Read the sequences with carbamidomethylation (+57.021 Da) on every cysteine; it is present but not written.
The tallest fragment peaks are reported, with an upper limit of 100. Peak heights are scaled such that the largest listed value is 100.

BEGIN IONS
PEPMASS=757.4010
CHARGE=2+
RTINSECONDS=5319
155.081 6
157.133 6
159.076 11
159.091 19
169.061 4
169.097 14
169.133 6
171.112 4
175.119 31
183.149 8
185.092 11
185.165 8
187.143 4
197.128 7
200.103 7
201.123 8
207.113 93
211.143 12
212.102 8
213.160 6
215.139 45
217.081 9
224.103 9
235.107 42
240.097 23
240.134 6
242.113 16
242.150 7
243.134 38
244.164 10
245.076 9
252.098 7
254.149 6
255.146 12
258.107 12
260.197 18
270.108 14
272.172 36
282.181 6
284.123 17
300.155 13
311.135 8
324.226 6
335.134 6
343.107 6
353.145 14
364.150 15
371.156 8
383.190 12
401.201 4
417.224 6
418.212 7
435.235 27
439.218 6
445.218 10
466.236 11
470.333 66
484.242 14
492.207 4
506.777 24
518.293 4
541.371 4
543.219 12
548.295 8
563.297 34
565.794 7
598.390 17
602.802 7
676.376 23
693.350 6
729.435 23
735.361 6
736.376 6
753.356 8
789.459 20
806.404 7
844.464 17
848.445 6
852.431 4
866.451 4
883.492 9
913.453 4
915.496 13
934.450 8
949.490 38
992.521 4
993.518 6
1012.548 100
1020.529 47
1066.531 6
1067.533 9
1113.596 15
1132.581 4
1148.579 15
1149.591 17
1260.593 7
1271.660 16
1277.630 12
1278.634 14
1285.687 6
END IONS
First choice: LEGTTPADMGAPLLK (99%)
Explained intensity: 34%
Bond coverage: 11 of 14
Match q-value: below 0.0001
Taxon: Ruegeria pomeroyi
Assigned peaks: 215.139 (a_2), 243.134 (b_2), 260.197 (y_2), 282.181 (int. APL), 284.123 (int. PAD), 300.155 (b_3), 324.226 (int. PLL), 383.190 (b_4-H2O), 401.201 (b_4), 470.333 (y_4), 484.242 (b_5-H2O), 506.777 (y_10²⁺), 541.371 (y_5), 543.219 (int. PADMGA), 548.295 (y_11-H2O²⁺), 598.390 (y_6), 729.435 (y_7), 844.464 (y_8), 915.496 (y_9), 1012.548 (y_10), 1113.596 (y_11), 1271.660 (y_13)
Likely also present: SFEQACLIQYPR (2+), giving 175.119 (y_1), 235.107 (b_2), 272.172 (y_2), 364.150 (b_3), 435.235 (y_3), 492.207 (b_4), 563.297 (y_4), 676.376 (y_5), 789.459 (y_6), 949.490 (y_7), 1020.529 (y_8), 1277.630 (y_10)

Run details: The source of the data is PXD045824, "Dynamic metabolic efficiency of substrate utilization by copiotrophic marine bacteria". Species in the dataset: Alteromonas macleodii and Ruegeria pomeroyi DSS-3. Sample conditions: strain: DSS-3; material: cells; medium: acetate. Proteolysis was carried out with trypsin. The mass spectrometer was Orbitrap Fusion.